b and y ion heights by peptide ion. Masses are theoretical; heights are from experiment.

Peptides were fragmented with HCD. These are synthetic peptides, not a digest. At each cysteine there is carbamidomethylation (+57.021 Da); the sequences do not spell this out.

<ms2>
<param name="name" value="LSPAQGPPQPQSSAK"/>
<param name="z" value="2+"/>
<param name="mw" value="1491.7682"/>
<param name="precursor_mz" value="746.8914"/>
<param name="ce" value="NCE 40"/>
<MZ>147.113 201.123 218.150 305.182 369.213 392.214 421.722 470.248 520.273 554.293 617.325 646.833 745.384 842.437 939.489 996.511 1124.569 1195.607</MZ>
<int>8 4 5 8 2 21 2 13 5 1 100 2 3 22 45 27 1 5</int>
<ann>"y1" "b2" "y2" "y3" "b4" "y4" "y8++" "y9++" "y5" "b6" "y6" "y13++" "y7" "y8" "y9" "y10" "y11" "y12"</ann>
</ms2>

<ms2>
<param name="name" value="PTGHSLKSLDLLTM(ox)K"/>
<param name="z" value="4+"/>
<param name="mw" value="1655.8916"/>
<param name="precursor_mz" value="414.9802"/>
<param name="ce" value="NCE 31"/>
<MZ>147.113 197.098 199.108 240.614 254.644 270.149 294.148 346.186 361.203 383.880 393.188 395.196 404.719 461.261 467.931 480.220 508.280 518.775 575.317 593.304 621.364 721.399 736.391 808.431 1036.542</MZ>
<int>17 13 9 4 10 5 24 15 9 6 9 100 8 14 4 4 40 79 33 9 12 8 5 7 5</int>
<ann>"y1" "b4++" "b2" "b5++" "y4++" "b8+++" "y2" "b10+++" "b7++" "b11+++" "b4" "y3" "b8++" "b9++" "y12+++" "b5" "y4" "b10++" "b11++" "b6" "y5" "b7" "y6" "b8" "b10"</ann>
</ms2>

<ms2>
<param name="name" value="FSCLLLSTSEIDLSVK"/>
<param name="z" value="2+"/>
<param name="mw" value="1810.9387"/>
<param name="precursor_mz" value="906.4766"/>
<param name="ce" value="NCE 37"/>
<MZ>147.113 235.108 246.181 333.213 395.138 446.297 508.222 561.324 674.408 890.483 991.531 1078.563 1191.647 1304.731</MZ>
<int>48 27 34 94 98 84 37 100 25 29 37 99 81 21</int>
<ann>"y1" "b2" "y2" "y3" "b3" "y4" "b4" "y5" "y6" "y8" "y9" "y10" "y11" "y12"</ann>
</ms2>

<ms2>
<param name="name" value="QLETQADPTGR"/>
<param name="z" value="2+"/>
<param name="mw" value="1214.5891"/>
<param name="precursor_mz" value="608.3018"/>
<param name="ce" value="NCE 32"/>
<MZ>175.119 242.150 371.193 430.241 545.268 600.299 616.305 744.363 845.411 974.454</MZ>
<int>19 5 4 100 17 51 26 13 25 36</int>
<ann>"y1" "b2" "b3" "y4" "y5" "b5" "y6" "y7" "y8" "y9"</ann>
</ms2>

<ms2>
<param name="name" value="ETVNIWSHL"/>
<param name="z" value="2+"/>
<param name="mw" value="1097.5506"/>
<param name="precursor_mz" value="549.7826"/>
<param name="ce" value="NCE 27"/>
<MZ>132.102 231.098 269.161 328.182 330.166 356.193 434.737 444.209 542.272 557.293 655.356 769.399 868.468</MZ>
<int>10 21 40 3 3 44 3 6 100 4 42 75 41</int>
<ann>"y1" "b2" "y2" "y5++" "b3" "y3" "y7++" "b4" "y4" "b5" "y5" "y6" "y7"</ann>
</ms2>

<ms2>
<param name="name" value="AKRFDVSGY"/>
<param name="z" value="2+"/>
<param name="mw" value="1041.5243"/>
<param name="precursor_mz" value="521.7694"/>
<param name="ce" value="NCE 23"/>
<MZ>182.081 200.139 239.103 326.135 356.240 359.206 402.722 425.203 431.233 503.309 618.336 717.404 804.436 843.400 861.458</MZ>
<int>60 7 79 49 9 6 62 16 100 7 35 84 59 22 48</int>
<ann>"y1" "b2" "y2" "y3" "b3" "b6++" "b7++" "y4" "b8++" "b4" "b5" "b6" "b7" "y7" "b8"</ann>
</ms2>